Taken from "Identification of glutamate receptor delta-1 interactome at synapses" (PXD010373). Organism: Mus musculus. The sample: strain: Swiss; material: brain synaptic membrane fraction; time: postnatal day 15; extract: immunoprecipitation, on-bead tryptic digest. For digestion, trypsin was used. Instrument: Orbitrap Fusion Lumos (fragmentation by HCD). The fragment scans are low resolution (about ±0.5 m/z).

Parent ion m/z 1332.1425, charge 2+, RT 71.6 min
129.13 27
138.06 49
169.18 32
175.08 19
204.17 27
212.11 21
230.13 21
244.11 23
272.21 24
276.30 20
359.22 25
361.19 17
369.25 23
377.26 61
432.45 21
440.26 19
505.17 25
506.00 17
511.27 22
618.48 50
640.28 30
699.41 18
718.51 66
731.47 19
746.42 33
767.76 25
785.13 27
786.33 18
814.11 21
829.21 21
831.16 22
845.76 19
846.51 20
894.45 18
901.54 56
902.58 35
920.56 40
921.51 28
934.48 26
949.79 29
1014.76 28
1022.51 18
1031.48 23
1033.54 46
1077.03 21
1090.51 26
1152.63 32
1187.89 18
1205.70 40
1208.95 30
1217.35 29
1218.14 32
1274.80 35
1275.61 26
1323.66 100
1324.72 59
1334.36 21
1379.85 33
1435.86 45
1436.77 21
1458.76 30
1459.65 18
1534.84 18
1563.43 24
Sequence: DDEVFRTAVGDLNQNEEILQTEK
Reliability: 0.99
PTMs: none
Molecular formula: C112H179N31O44
Theoretical neutral mass: 2662.2722 Da
Precursor error: -0.7 ppm
Bond coverage: 12 of 22
Protein: Glutamate receptor ionotropic, delta-2 (Grid2, Q61625)
Residues: 40-62
Neutral mass: 2662.270 Da
Order taken from the database: V4-A8, L12-E17, E22-K23
Peaks accounted for: 377.26 (y3+) | 618.48 (y5+) | 1033.54 (b9+) | 1205.70 (b11+) | 1274.80 (y22++) | 1152.63 (y20++) | 1458.76 (y12+) | 1217.35 (y21++) | 129.13 (y1-H2O+) | 934.48 (b8+) | 1090.51 (b10+) | 505.17 (y4+) | 359.22 (y3-H2O+) | 276.30 (y2+) | 846.51 (b7-NH3+) | 731.47 (y6+) | 1459.65 (y12+ M+1)